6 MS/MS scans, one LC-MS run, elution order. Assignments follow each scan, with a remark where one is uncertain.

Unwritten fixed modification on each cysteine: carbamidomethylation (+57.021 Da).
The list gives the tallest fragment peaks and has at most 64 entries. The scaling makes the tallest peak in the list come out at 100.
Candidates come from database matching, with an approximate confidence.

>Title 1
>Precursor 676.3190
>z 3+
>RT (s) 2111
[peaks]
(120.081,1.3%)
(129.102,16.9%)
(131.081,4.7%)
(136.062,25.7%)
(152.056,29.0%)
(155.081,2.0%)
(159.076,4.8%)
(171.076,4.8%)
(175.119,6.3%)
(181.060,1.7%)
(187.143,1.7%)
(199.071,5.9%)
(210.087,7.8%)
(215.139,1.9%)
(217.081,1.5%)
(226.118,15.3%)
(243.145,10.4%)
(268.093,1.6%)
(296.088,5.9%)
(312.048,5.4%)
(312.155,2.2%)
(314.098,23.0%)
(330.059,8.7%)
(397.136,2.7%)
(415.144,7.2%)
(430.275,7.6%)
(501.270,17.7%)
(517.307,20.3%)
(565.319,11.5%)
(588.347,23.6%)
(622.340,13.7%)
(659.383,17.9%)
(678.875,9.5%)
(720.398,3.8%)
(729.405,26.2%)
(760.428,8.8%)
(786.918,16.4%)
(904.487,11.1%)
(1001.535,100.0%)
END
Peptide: ASS(ph)EDTLNKPGSTAASGVVR
How sure: very likely
Next best: AS(ph)SEDTLNKPGSTAASGVVR (long shot)
Assignments (top candidate):
a2 131.081
PG internal 155.081
b2 159.076
y1 175.119
TL-CO internal 187.143
DT-H2O internal 199.071
TL internal 215.139
DT internal 217.081
NK internal 243.145
y4 430.275
y11^2 501.270
y5 517.307
y12^2 565.319
y6 588.347
y13^2 622.340
y7 659.383
y14^2 678.875
y15-H2O^2 720.398
y15^2 729.405
y8 760.428
y16^2 786.918
y10 904.487
y11 1001.535

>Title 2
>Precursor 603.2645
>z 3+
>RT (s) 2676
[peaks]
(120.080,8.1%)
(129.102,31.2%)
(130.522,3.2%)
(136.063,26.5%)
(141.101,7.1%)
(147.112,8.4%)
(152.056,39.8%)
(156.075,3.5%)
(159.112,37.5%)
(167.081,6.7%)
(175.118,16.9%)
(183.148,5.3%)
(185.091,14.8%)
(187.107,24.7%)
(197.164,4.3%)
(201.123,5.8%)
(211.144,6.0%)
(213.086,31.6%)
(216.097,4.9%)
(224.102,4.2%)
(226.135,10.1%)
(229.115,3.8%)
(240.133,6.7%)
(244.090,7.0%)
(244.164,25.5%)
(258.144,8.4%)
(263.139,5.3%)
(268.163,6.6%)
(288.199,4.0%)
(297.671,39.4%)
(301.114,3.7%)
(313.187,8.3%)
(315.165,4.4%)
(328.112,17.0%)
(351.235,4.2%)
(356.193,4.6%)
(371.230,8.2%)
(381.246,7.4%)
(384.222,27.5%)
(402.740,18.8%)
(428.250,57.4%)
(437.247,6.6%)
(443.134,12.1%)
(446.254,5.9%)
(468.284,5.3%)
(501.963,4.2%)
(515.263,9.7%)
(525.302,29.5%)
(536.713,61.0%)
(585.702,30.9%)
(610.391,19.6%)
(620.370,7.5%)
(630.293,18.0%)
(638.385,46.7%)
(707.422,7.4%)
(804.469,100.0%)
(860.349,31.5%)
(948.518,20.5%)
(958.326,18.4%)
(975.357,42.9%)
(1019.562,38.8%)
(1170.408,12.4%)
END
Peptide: KELGPLPDDDDMAS(ph)PK
How sure: near certain
Assignments:
y1-H2O 129.102
y1 147.112
PL-CO internal 183.148
PD-CO internal 185.091
PL internal 211.144
PD internal 213.086
b2-H2O 240.133
y2 244.164
b2 258.144
LGP internal 268.163
y3-H3PO4 313.187
PDD internal 328.112
b3 371.230
LGPL internal 381.246
y4-H3PO4 384.222
b4 428.250
y5-H3PO4 515.263
b5 525.302
y10-H3PO4^2 536.713
y10^2 585.702
a6 610.391
b6-H2O 620.370
y6-H3PO4 630.293
b6 638.385
y8-H3PO4 860.349
y8 958.326
y10 1170.408

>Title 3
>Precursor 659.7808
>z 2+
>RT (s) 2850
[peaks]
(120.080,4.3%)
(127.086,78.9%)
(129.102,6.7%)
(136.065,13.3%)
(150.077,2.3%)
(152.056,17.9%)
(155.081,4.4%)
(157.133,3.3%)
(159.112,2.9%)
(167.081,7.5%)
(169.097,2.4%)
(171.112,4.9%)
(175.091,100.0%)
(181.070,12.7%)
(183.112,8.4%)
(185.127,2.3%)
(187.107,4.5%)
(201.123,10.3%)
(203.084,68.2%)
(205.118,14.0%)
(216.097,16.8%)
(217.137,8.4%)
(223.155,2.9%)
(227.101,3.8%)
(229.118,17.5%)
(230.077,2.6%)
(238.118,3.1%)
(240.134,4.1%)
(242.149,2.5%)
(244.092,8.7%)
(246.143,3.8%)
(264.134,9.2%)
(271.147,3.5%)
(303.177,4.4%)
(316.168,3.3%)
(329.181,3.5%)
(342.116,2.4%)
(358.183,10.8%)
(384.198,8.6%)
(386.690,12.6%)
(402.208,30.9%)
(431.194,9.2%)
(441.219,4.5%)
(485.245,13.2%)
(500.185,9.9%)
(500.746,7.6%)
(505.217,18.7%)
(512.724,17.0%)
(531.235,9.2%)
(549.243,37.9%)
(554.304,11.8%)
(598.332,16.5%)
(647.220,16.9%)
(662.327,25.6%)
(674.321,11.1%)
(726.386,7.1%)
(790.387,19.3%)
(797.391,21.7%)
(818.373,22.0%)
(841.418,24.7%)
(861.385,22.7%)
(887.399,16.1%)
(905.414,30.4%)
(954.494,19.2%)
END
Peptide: AMLDQLM(ox)GTS(ph)R
How sure: very likely
Assignments:
a2 175.091
b2 203.084
b3 316.168
y2 342.116
y4-H3PO4 402.208
b4 431.194
y4 500.185
y5-H3PO4 549.243
y5 647.220
y6-H3PO4 662.327
y7-H3PO4 790.387
y8-H3PO4 905.414

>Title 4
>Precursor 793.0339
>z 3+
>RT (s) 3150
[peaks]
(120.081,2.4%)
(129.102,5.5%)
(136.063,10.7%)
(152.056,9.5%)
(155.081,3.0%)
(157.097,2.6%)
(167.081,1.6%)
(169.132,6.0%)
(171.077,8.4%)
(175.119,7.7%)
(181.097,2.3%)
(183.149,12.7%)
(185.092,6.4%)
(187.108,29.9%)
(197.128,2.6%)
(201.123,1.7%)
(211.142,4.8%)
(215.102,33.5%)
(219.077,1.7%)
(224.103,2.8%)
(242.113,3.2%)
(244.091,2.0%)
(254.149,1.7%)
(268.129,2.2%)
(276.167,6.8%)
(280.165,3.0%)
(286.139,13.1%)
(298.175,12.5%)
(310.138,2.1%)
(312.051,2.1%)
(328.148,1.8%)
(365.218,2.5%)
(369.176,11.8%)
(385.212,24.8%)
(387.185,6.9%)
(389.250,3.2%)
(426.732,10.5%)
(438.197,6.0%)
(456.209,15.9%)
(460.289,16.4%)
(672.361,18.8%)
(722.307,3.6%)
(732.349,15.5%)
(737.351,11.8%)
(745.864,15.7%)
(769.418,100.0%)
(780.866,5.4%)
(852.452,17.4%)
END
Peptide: DVATSPISPTENNTT(ph)PPDALTR
How sure: likely
Next best: DVATSPIS(ph)PTENNTTPPDALTR (long shot)
Assignments (top candidate):
SP-CO internal 157.097
SP-H2O internal 167.081
y1 175.119
PI-CO internal 183.149
SP internal 185.092
a2 187.108
IS internal 201.123
PI internal 211.142
b2 215.102
EN internal 244.091
b3-H2O 268.129
y2 276.167
SPI-H2O internal 280.165
b3 286.139
SPI internal 298.175
PPD internal 310.138
PTE internal 328.148
b4-H2O 369.176
y7^2 385.212
b4 387.185
y3 389.250
y8-H3PO4^2 426.732
b5-H2O 456.209
y4 460.289
y6 672.361
y7 769.418
y8-H3PO4 852.452

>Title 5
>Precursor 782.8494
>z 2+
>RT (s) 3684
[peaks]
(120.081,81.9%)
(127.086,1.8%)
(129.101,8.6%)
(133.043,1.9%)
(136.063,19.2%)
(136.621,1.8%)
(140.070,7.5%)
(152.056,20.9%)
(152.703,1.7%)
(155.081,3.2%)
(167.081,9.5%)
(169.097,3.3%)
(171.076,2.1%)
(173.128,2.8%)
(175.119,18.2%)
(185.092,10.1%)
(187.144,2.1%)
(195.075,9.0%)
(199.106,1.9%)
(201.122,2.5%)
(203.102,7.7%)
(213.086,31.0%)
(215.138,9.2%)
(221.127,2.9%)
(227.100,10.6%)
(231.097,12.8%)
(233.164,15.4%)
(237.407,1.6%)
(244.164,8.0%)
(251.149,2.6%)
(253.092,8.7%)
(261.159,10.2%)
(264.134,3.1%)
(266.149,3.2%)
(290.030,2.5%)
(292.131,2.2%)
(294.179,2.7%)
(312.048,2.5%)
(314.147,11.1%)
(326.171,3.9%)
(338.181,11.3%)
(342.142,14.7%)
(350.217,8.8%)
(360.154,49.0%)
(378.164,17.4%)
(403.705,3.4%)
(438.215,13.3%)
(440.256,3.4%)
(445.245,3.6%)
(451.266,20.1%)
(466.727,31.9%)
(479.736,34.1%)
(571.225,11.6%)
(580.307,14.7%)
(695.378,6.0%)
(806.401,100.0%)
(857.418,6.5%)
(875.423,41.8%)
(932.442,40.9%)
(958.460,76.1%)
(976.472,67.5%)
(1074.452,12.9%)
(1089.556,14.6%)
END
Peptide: ETFLTS(ph)PEELYR
How sure: near certain
Assignments:
imm. F 120.081
y1 175.119
LT-CO internal 187.144
PE-CO internal 199.106
a2 203.102
b2-H2O 213.086
LT internal 215.138
PE internal 227.100
b2 231.097
FL-CO internal 233.164
FL internal 261.159
y2 338.181
b3-H2O 360.154
b3 378.164
y6^2 403.705
y7-H3PO4^2 438.215
y3 451.266
y4 580.307
y6 806.401
y7-H3PO4 875.423
y8-H3PO4 976.472
y8 1074.452
y9-H3PO4 1089.556

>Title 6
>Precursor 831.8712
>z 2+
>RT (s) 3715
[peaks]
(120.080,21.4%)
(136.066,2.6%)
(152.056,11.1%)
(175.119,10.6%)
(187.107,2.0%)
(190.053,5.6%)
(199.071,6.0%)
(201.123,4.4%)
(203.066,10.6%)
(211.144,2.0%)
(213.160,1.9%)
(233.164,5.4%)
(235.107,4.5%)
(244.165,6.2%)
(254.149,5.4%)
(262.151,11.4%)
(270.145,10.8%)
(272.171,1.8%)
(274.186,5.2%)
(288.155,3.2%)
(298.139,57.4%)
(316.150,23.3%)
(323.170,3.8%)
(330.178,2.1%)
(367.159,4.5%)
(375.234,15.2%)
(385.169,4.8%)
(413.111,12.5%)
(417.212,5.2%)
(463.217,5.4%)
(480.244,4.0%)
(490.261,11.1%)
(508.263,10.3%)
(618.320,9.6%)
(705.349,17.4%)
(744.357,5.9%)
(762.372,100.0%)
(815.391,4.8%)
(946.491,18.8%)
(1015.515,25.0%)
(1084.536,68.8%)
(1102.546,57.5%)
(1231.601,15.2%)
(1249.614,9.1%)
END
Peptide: DSLFSS(ph)LAGSQDLSR
How sure: near certain
Assignments:
imm. F 120.080
y1 175.119
SL internal 201.123
b2 203.066
FS internal 235.107
y2 262.151
a3 288.155
b3-H2O 298.139
b3 316.150
y3 375.234
y8^2 417.212
b4 463.217
y4 490.261
y10-H3PO4^2 508.263
y5 618.320
y6 705.349
y7-H2O 744.357
y7 762.372
y8-H2O 815.391
y9 946.491
y10-H3PO4 1015.515
y11-H3PO4 1102.546
y12-H3PO4 1249.614

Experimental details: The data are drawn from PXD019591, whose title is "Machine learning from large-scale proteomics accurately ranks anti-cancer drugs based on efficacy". The sample was prepared from Homo sapiens. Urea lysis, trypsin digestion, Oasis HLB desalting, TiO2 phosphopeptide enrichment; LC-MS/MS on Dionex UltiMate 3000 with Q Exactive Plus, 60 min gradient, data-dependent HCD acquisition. Sample details: material: cancer cell line. Proteolysis was carried out with trypsin. The experiment used Q Exactive Plus as its mass spectrometer.